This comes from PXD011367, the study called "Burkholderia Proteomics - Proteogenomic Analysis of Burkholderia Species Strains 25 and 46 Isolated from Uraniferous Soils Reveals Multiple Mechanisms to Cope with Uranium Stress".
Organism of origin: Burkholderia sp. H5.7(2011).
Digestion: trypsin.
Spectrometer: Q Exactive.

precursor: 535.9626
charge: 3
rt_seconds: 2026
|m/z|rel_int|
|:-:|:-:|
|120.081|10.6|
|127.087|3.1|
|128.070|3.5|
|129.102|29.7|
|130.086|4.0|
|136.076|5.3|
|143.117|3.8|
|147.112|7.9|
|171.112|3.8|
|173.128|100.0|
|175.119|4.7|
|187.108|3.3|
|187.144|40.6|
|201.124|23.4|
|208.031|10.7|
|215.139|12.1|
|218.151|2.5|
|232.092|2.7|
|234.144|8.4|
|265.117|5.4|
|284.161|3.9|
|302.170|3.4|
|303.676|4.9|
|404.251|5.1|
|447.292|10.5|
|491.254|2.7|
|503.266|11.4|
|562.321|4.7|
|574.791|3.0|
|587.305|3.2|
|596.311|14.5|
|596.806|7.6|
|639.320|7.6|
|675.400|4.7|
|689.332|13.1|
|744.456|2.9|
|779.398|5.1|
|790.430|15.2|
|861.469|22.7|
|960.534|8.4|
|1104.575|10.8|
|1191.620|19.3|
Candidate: TVTLSGSVADLDTKAK
Reliability: 0.99
Mods: none; Chemical formula: C68H120N18O26; Explained intensity: 76%; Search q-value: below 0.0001; Stretches of unproven order: T1-V2, G6-S7, T13-K14
Ions assigned: {"y1+": 147.112, "y2+": 218.151, "y4+": 447.292, "y5+": 562.321, "y6+": 675.400, "y7+": 790.430, "y8+": 861.469, "y9+": 960.534, "y11+": 1104.575, "y12+": 1191.620, "y12++": 596.311, "b2+": 201.124, "b3+": 302.170, "y1-H2O+": 129.102, "y1-NH3+": 130.086, "y12-H2O++": 587.305, "b3-H2O+": 284.161, "a2+": 173.128, "int(VA-CO)": 143.117, "int(VA)": 171.112, "int(SV)": 187.108, "int(TL-CO)": 187.144, "int(TL)": 215.139, "int(SGS)": 232.092}